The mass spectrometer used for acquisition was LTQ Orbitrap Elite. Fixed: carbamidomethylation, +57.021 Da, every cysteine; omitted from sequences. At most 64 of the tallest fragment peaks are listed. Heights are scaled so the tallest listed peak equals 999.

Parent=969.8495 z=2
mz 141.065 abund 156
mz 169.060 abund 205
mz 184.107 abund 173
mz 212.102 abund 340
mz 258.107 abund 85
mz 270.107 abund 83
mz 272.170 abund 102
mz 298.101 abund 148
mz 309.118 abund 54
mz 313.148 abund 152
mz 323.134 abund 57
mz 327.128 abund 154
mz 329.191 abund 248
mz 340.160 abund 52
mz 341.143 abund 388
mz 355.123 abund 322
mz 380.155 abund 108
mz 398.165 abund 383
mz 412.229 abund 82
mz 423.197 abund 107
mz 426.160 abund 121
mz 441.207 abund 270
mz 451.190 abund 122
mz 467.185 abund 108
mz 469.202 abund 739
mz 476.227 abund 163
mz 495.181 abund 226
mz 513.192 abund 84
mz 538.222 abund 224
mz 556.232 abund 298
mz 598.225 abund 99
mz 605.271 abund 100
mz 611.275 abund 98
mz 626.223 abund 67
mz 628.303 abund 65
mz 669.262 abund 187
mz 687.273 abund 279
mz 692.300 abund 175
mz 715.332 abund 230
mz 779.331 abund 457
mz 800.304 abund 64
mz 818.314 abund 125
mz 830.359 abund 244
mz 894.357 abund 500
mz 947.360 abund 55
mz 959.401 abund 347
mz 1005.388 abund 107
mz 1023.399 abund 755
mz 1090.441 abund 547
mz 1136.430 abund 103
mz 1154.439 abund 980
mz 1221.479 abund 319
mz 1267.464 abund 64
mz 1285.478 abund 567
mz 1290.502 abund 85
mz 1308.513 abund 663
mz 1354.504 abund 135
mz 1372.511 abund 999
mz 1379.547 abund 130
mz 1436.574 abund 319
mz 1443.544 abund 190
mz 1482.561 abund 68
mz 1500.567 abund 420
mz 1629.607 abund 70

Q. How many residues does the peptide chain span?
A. 18 residues.

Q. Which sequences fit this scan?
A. AS(ph)AEGASMMEDSSEM(ox)GPR [very high]

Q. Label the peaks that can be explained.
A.
141.07	b2-H3PO4
212.10	b3-H3PO4
258.11	internal AEG
272.17	y2
329.19	y3
341.14	b4-H3PO4
398.17	b5-H3PO4
412.23	y4-CH4SO
469.20	b6-H3PO4
476.23	y4
556.23	b7-H3PO4
605.27	y5
628.30	y6-CH4SO
687.27	b8-H3PO4
692.30	y6
715.33	y7-CH4SO
779.33	y7
818.31	b9-H3PO4
830.36	y8-CH4SO
894.36	y8
947.36	b10-H3PO4
959.40	y9-CH4SO
1005.39	y9-H2O
1023.40	y9
1090.44	y10-CH4SO
1136.43	y10-H2O
1154.44	y10
1221.48	y11-CH4SO
1267.46	y11-H2O
1285.48	y11
1308.51	y12-CH4SO
1354.50	y12-H2O
1372.51	y12
1379.55	y13-CH4SO
1436.57	y14-CH4SO
1443.54	y13
1482.56	y14-H2O
1500.57	y14
1629.61	y15

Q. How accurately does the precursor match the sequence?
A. Using the theoretical m/z of 969.8494, one obtains an error of +0.1 ppm.